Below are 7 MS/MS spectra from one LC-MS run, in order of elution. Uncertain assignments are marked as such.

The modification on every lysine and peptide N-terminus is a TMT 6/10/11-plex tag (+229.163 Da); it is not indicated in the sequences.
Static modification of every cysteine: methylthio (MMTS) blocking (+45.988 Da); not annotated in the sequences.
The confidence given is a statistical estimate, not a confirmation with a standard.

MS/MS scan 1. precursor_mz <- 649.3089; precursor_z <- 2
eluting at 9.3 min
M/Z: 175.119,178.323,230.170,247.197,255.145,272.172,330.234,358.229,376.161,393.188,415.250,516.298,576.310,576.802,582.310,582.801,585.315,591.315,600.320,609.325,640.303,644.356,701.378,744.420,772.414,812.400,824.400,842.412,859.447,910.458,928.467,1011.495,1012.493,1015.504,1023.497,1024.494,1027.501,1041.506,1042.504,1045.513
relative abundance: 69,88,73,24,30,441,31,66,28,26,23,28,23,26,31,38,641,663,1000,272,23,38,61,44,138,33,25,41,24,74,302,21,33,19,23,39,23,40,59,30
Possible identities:
* QGTQGASS[Phospho]PR (prob. 0.99)
PTMs: phosphorylation on S8
Peak annotations: {"y1": 175.119, "tag ion": 230.170, "y2-NH3": 255.145, "y2": 272.172, "a1": 330.234, "b1": 358.229, "b2": 415.250, "b3": 516.298, "precursor-H3PO4++": 600.320, "precursor-H2O++": 640.303, "b4": 644.356, "b5": 701.378, "a6": 744.420, "b6": 772.414, "b7": 859.447, "b8-H3PO4": 928.467}

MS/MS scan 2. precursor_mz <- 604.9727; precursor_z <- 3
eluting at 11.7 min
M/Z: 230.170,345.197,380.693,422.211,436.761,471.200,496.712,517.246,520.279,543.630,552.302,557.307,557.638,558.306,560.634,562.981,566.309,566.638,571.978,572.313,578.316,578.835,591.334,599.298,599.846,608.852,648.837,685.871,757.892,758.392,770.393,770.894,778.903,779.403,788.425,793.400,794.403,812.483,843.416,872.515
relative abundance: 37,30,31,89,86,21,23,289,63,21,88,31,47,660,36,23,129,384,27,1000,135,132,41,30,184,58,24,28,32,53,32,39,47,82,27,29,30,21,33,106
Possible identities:
* DGDSRT[Phospho]PEKNR (prob. 0.85)
* DGDS[Phospho]RTPEKNR (prob. 0.05)
PTMs: phosphorylation on T6
Peak annotations, assuming the first: {"tag ion": 230.170, "b1": 345.197, "b5++": 380.693, "b6-H3PO4++": 422.211, "y5++": 436.761, "b6++": 471.200, "b3": 517.246, "precursor-H3PO4+++": 572.313, "precursor-NH3+++": 599.298, "y8-H3PO4++": 599.846, "y8++": 648.837, "y10-H3PO4++": 685.871, "b6-H3PO4": 843.416, "y5": 872.515}

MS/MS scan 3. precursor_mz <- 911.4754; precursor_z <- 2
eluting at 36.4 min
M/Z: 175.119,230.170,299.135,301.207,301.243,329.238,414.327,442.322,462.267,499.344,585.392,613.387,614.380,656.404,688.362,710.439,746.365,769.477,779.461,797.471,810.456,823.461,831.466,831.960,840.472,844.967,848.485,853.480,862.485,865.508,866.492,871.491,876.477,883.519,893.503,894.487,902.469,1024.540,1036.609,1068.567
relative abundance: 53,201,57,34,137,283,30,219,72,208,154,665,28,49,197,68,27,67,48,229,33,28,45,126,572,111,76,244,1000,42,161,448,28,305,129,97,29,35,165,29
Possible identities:
* AAGARPLTS[Phospho]PESLSR (prob. 0.85)
* AAGARPLT[Phospho]SPESLSR (prob. 0.05)
PTMs: phosphorylation on S9
Peak annotations, assuming the first: {"y1": 175.119, "tag ion": 230.170, "b1": 301.207, "y4": 462.267, "b5": 656.404, "y6": 688.362, "precursor-H3PO4++": 862.485, "precursor-H2O++": 902.469, "b9-H3PO4": 1036.609, "y10-H3PO4": 1068.567}

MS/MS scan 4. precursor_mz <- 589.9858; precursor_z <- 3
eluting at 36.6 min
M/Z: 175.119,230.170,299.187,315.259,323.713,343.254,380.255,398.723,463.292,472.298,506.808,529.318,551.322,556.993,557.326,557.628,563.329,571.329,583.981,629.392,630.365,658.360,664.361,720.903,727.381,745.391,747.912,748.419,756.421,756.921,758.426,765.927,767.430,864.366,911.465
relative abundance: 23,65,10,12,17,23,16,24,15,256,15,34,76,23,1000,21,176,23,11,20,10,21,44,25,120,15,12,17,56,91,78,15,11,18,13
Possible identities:
* LGEESPS[Phospho]LNKR (prob. 0.50)
* LGEES[Phospho]PSLNKR (prob. 0.45)
Peak annotations, assuming the first: {"y1": 175.119, "tag ion": 230.170, "a1": 315.259, "y3++": 323.713, "b1": 343.254, "y4++": 380.255, "y6-H3PO4++": 463.292, "y7-H3PO4++": 506.808, "b3": 529.318, "precursor-H3PO4+++": 557.326, "y8-H3PO4++": 571.329, "precursor-H2O+++": 583.981, "y3-NH3": 629.392, "a4": 630.365, "b4": 658.360, "y10-H3PO4++": 664.361, "b5-H2O": 727.381, "b5": 745.391, "b7-H3PO4": 911.465}

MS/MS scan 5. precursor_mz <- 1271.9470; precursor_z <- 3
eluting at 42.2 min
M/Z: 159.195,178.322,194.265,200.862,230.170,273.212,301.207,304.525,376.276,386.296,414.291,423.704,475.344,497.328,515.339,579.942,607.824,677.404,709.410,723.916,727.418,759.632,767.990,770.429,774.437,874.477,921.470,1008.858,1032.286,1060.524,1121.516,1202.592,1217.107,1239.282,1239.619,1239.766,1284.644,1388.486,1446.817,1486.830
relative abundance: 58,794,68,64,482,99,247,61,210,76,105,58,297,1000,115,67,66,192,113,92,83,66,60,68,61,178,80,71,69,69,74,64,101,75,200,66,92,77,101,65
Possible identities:
* ALTPDS[Phospho]ASSGANPESQEDAETPAKEDSDVK (prob. 0.65)
* ALTPDSAS[Phospho]SGANPESQEDAETPAKEDSDVK (prob. 0.15)
* ALTPDSASS[Phospho]GANPESQEDAETPAKEDSDVK (prob. 0.05)
* something else (prob. 0.15)
Peak annotations, assuming the first: {"tag ion": 230.170, "a1": 273.212, "b1": 301.207, "y1": 376.276, "a2": 386.296, "b2": 414.291, "y2": 475.344, "b3-H2O": 497.328, "b3": 515.339, "y4": 677.404, "b5-H2O": 709.410, "y9++": 723.916, "b5": 727.418, "int PAKED": 770.429, "y10++": 774.437, "y12++": 874.477, "y6": 921.470, "b9-H2O": 1121.516, "y18++": 1217.107, "precursor-H3PO4+++": 1239.282, "precursor-H3PO4+++ iso1": 1239.619, "y9": 1446.817}

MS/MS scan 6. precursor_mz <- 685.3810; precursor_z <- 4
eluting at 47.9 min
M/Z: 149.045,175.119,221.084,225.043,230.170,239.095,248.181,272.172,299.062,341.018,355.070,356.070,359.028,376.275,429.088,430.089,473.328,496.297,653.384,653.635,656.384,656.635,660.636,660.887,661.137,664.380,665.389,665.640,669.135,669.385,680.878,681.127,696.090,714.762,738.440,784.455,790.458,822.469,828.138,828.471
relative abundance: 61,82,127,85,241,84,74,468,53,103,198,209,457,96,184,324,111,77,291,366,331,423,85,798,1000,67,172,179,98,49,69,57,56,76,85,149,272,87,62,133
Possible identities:
* LLKEEELKQGTQGASS[Phospho]PR (prob. 0.75)
* LLKEEELKQGTQGAS[Phospho]SPR (prob. 0.10)
* something else (prob. 0.15)
Peak annotations, assuming the first: {"y1": 175.119, "tag ion": 230.170, "y2": 272.172, "precursor-H3PO4++++": 660.887, "precursor-H3PO4++++ iso1": 661.137, "y11-H3PO4++": 664.380, "precursor-H2O++++": 680.878, "precursor-NH3++++": 681.127, "b13+++": 714.762, "b14+++": 738.440}

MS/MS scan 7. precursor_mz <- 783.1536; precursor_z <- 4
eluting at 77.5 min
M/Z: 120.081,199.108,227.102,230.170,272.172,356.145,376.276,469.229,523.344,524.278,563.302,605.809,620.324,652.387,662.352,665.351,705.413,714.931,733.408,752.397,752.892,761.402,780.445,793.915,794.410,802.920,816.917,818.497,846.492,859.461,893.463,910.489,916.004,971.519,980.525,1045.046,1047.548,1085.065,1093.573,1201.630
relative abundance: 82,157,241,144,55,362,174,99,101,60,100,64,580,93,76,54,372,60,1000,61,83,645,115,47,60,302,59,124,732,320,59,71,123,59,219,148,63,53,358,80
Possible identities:
* FGEGLLPEEILT[Phospho]PTLYHGYYVRPR (prob. 0.95)
* FGEGLLPEEILTPT[Phospho]LYHGYYVRPR (prob. 0.05)
PTMs: phosphorylation on T12
Peak annotations, assuming the first: {"immonium F": 120.081, "int PT": 199.108, "int PE": 227.102, "tag ion": 230.170, "y2": 272.172, "int PEE": 356.145, "int LPEE": 469.229, "y8++": 524.278, "b3": 563.302, "y9++": 605.809, "b4": 620.324, "y10++": 662.352, "a5": 705.413, "b5": 733.408, "y12-H2O++": 752.397, "y12-NH3++": 752.892, "y12++": 761.402, "y13-H3PO4++": 802.920, "a6": 818.497, "b6": 846.492, "y14-H3PO4++": 859.461, "y7-NH3": 893.463, "y7": 910.489, "y15-H3PO4++": 916.004, "y16-H3PO4++": 980.525, "y17-H3PO4++": 1045.046, "y8": 1047.548, "y18-H3PO4++": 1093.573, "b9": 1201.630}

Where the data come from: Sample origin: Mus musculus. Conditions of this sample: strain: C57BL/6J; material: quadriceps muscle; extract: TiO2 phosphopeptide enrichment (acetyl-lysine flow-through); sex: male; mixed groups: young, aged, aged + Corylin, pooled reference. The proteins had been digested by trypsin. The instrument was Orbitrap Fusion Lumos.